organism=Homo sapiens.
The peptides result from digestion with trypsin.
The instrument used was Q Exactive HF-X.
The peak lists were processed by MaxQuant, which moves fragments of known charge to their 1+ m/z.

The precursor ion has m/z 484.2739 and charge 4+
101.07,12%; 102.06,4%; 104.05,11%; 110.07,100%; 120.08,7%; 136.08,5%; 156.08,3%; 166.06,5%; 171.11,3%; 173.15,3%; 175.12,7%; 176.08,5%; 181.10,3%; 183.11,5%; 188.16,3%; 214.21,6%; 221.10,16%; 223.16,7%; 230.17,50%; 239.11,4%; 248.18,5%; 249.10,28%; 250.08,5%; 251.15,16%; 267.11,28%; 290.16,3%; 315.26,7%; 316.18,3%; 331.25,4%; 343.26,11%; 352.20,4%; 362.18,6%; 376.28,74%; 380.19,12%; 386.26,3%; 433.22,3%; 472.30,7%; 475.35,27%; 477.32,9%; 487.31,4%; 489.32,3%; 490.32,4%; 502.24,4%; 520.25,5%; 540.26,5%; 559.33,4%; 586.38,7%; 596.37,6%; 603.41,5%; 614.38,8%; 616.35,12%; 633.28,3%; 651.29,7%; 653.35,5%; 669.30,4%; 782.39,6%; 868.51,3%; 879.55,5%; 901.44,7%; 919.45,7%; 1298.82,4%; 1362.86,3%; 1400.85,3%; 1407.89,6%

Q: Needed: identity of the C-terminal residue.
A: Lysine, symbol K.

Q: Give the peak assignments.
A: 376.28 is y1+ +K[+229.1629], 475.35 is y2+ +V, 603.41 is y3+ +Q, 267.11 is b2+ +EH, 380.19 is b3+ +L, 669.30 is b6+ +ASM, 782.39 is b7+ +I, 919.45 is b8+ +H, 586.38 is y3-NH3+, 249.10 is b2-H2O+, 362.18 is b3-H2O+, 433.22 is b4-H2O+, 520.25 is b5-H2O+, 651.29 is b6-H2O+, 901.44 is b8-H2O+, 102.06 is a1+, 239.11 is a2+, 352.20 is a3+, 223.16 is int HL-CO, 251.15 is int HL, 101.07 is immonium Q, 104.05 is immonium M, 110.07 is immonium H, 230.17 is tag ion

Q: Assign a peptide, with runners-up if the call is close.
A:
1) EHLASMIHLTPTQVK[+229.1629] (confidence 0.99)

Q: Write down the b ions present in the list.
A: b2, b3, b6, b7 and b8.

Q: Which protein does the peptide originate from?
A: Homeobox protein Nkx-2.4 (NKX2-4, Q9H2Z4), residues 220 to 234 (not unique: other genes encoding it, 1).